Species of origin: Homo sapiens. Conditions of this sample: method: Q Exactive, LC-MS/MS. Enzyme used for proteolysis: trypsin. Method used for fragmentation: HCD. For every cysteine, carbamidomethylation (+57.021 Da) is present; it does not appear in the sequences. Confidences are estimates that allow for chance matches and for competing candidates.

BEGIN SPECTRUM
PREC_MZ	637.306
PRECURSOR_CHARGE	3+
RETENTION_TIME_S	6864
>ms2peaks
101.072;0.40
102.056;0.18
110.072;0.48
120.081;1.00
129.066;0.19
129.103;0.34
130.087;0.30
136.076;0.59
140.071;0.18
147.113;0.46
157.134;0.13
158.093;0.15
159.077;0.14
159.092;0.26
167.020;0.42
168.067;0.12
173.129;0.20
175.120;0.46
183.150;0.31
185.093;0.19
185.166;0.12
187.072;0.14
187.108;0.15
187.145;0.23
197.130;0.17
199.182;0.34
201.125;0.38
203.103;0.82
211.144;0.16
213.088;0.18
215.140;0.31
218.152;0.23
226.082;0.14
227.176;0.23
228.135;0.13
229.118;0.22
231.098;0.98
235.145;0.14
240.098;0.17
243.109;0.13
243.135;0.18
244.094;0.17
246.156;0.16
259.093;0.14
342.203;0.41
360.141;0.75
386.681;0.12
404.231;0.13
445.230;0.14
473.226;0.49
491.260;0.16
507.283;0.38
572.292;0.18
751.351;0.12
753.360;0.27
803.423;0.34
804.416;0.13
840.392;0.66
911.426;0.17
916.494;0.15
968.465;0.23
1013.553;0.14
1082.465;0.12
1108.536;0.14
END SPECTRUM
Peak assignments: [(147.113, "y1"), (218.152, "y2"), (404.231, "y3"), (491.260, "y4"), (753.360, "y6"), (840.392, "y7"), (911.426, "y8"), (231.098, "b2"), (360.141, "b3"), (473.226, "b4"), (572.292, "b5"), (129.103, "y1-H2O"), (130.087, "y1-NH3"), (201.125, "y2-NH3"), (213.088, "b2-H2O"), (203.103, "a2"), (445.230, "a4"), (129.066, "internal-GA"), (159.077, "internal-AS"), (215.140, "internal-EI-CO"), (228.135, "internal-VQ"), (243.109, "internal-QN"), (243.135, "internal-EI"), (259.093, "internal-EE"), (342.203, "internal-EIV"), (101.072, "imm. Q"), (102.056, "imm. E"), (120.081, "imm. F"), (159.092, "imm. W")]
What it could be: {"TEEIVQQNGASDFSWAK": 0.99}
Formula: C83H124N22O30; Monoisotopic mass: 1908.8854 Da; Protein's organism: Homo sapiens; Precursor neutral mass: 1908.896 Da; Order not fixed by the main ion series: T1-E2, Q6-G9, D12-F13